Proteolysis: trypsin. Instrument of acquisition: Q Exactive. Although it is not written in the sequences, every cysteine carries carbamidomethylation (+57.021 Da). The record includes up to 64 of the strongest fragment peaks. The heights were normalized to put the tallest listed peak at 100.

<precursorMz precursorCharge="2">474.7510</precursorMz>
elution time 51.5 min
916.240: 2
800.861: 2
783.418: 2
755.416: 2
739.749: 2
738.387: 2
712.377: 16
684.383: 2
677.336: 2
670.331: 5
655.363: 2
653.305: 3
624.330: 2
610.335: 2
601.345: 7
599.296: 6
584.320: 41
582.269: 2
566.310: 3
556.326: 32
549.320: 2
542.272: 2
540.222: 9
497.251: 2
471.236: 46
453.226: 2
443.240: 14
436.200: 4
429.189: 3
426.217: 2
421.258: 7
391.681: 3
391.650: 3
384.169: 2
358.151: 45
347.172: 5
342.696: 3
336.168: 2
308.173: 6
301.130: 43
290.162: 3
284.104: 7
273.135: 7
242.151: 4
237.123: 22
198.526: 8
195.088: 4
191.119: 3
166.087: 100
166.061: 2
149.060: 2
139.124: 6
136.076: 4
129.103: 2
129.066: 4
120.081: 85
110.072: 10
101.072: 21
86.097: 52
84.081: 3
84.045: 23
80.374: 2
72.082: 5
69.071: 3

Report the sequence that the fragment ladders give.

Taking the precursor at m/z 474.7510 with its charge of 2+, we get a neutral mass of 947.487 Da.

b-ion ladder, read starting at the N-terminus, from a single proton (1.007):
b2 301.130: +300.123 = possibly H + Y, or N + W
b3 358.151: +57.021 = G
b4 471.236: +113.085 = L/I
b5 584.320: +113.084 = L/I
b6 712.377: +128.057 = Q
b7 783.418: +71.041 = A
Spacing between the final b ion and MH+ minus water: 147.07 = F

So far the sequence reads {300.123}GLLQAF, with masses in place of the unread parts. Leu and Ile weigh the same, so both are written L.

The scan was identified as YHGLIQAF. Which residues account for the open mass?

300.123: YH, 300.122 by calculation
Total: 947.487 Da calculated, 947.487 Da from the precursor.

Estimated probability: 99%
Assigned peaks: 166.09: y1; 120.08: Imm-F; 86.10: Imm-L/I; 471.24: b4; 358.15: b3; 301.13: b2; 584.32: b5; 556.33: a5; 84.05: Imm-Q-NH3; 237.12: y2; 101.07: Imm-Q; 712.38: b6; 443.24: a4; 110.07: Imm-H; 421.26: internal-HGLI; 273.14: a2; 308.17: internal-HGL; 347.17: y3-H2O; 136.08: Imm-Y; 195.09: internal-HG; 242.15: internal-IQ; 566.31: b5-H2O; 684.38: a6; 453.23: b4-H2O; 783.42: b7; 755.42: a7